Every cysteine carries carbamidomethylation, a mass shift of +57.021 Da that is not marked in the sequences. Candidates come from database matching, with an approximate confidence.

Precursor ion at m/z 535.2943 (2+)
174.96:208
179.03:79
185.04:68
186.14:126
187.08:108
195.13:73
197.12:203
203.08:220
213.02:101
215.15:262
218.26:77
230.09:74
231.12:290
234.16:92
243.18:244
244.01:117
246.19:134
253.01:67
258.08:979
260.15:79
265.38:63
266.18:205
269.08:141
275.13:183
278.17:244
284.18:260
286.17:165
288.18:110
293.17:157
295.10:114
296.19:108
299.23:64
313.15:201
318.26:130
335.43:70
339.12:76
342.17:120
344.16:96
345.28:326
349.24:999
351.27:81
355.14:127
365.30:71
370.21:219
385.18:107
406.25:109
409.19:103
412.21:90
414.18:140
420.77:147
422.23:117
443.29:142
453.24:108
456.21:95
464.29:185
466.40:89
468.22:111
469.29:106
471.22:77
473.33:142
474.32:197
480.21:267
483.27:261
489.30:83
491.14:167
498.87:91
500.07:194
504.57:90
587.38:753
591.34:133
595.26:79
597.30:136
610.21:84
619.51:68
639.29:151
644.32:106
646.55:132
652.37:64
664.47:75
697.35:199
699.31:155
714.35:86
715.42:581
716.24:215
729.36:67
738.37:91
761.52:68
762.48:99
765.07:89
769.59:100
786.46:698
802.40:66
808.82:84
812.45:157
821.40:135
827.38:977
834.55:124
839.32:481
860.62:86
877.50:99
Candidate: SPVAQNGAGLR
Confidence: confident
Modifications: none
Elemental formula: C44H76N16O15
Calculated mass: 1068.5676 Da
Explained intensity: 23%
Bonds covered: 7 of 10
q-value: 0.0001
Observed mass: 1068.574 Da
Explained peaks: 185.04 b2, 266.18 b3-18, 284.18 b3, 288.18 y2, 345.28 y3, 355.14 b4, 473.33 y5, 483.27 b5, 587.38 y6, 597.30 b6, 715.42 y7, 716.24 y7 isotope, 786.46 y8, 877.50 b10-18

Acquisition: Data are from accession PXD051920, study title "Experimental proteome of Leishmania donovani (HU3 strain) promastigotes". The material is from Leishmania donovani. The sample: strain: HU3; material: promastigote cells; time: mid-logarithmic growth phase; medium: RPMI with 10% fetal bovine serum and hemin. The peptides come from proteins digested with trypsin. Instrument | LTQ Orbitrap Velos. The fragment scans are low resolution (about ±0.5 m/z).